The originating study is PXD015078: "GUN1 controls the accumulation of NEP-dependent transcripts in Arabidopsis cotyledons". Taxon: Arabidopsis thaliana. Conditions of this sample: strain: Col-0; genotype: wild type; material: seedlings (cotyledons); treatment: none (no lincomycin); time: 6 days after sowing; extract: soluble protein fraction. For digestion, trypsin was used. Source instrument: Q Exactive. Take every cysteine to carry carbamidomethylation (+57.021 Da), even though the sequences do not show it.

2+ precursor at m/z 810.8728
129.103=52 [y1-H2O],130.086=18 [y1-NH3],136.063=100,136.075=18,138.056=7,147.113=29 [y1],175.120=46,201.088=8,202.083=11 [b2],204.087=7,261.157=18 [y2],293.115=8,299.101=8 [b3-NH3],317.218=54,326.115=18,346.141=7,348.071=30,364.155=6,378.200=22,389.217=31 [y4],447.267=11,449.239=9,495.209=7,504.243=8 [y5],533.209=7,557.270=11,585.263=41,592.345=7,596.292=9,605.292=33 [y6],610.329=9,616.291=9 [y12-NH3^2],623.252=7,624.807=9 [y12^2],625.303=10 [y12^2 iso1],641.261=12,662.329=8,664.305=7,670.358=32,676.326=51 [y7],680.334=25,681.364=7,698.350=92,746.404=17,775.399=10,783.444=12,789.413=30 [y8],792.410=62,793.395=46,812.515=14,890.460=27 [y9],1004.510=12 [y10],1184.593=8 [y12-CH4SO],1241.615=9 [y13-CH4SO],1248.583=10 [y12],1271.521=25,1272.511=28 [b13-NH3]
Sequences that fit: {"SNNGPM(+15.99)NTLATDGANK": "99%"}
PTMs: oxidation on M6
Intensity explained: 34%
Cleavages seen: 11 of 15
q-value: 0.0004
Observed mass: 1619.731 Da